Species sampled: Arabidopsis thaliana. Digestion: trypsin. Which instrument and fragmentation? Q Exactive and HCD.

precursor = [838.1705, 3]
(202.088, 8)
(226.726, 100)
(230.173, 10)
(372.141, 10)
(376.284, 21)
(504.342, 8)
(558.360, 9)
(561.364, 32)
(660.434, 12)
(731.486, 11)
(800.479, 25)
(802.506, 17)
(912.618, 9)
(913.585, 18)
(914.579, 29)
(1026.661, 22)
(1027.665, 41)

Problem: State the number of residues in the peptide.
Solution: Residues: 19.

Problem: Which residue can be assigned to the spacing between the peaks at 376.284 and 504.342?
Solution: A difference of 128.058 is observed; it matches glutamine (Q), residue mass 128.059.

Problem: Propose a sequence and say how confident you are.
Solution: {"[+229.1629]-LSQIEIIPNC[+57.0215]SILAAVGQK[+229.1629]": 0.99}

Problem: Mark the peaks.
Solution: 230.173 is cleaved tag | 372.141 is internal-PNC[+57.0215] | 376.284 is y(1)+ | 504.342 is y(2)+ | 558.360 is b(3)+ | 561.364 is y(3)+ | 660.434 is y(4)+ | 731.486 is y(5)+ | 800.479 is b(5)+ | 802.506 is y(6)+ | 913.585 is b(6)+ | 1026.661 is b(7)+

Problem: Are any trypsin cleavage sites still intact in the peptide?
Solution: Zero missed sites.